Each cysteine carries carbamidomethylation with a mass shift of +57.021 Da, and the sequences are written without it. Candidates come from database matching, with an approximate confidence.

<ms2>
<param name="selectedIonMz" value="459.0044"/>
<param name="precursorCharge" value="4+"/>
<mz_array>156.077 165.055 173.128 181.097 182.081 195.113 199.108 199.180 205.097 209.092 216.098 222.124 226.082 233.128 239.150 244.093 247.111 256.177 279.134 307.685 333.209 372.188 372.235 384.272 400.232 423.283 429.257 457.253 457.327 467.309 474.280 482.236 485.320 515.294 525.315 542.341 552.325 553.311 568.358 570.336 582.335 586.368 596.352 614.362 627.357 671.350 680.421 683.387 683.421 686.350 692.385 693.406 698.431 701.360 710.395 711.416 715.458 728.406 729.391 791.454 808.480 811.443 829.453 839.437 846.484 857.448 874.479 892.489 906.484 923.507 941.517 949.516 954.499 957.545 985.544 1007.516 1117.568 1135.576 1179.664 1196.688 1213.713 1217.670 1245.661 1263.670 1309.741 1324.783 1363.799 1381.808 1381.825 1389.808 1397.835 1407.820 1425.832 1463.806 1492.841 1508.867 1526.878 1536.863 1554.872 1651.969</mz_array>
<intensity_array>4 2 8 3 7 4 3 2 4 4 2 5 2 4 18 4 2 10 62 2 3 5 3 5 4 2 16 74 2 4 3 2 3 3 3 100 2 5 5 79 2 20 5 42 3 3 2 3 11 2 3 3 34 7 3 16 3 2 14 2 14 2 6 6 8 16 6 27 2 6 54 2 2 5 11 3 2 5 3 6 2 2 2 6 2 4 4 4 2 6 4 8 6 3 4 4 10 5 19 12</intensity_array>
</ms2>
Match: VRGSGIKQDVRKTEPY
How sure: 99%
PTMs: none; Molecular formula: C79H133N25O25; Precursor mass error: -1.1 ppm; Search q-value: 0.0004; Precursor neutral mass: 1831.988 Da; Cleavage: one end was not made by the enzyme; Residues the ladder does not order: V1-R2, G3-S4, V10-R11
Marked peaks: 542.341 a6; 570.336 b6; 457.253 b5; 279.134 y2; 941.517 b9; 698.431 b7; 892.489 y7; 1554.872 b14; 239.150 b2-NH3; 429.257 a5; 808.480 b8-H2O; 1526.878 a14; 256.177 b2; 1407.820 b13-H2O; 182.081 y1; 1425.832 b13; 1196.688 b11; 923.507 b9-H2O; 874.479 y7-H2O; 1263.670 y10; 1135.576 y9; 384.272 VRK internal; 372.188 KQD internal; 1536.863 b14-H2O; 553.311 b6-NH3; 244.093 QD internal; 400.232 b4; 1324.783 b12; 1397.835 a13; 1007.516 y8; 485.320 VRKT internal; 515.294 RKTE internal; 372.235 a4; 1179.664 b11-NH3; 1117.568 y9-H2O; 680.421 b7-H2O; 1245.661 y10-H2O; 552.325 b6-H2O; 216.098 QD-CO internal

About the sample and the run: The material is from Caenorhabditis elegans. Sample details: strain: syp-4::ha(ie29); gfp::cosa-1(meIs8); genotype: HA-tagged SYP-4, GFP-tagged COSA-1; material: meiotic nuclei from germline; time: young adult (48 hours after L1); medium: peptone-enriched nematode growth medium with E. coli OP50; treatment: bait: anti-HA antibody (SYP-4::HA); extract: anti-HA immunoprecipitation, in-gel digestion. The peptides come from proteins digested with chymotrypsin.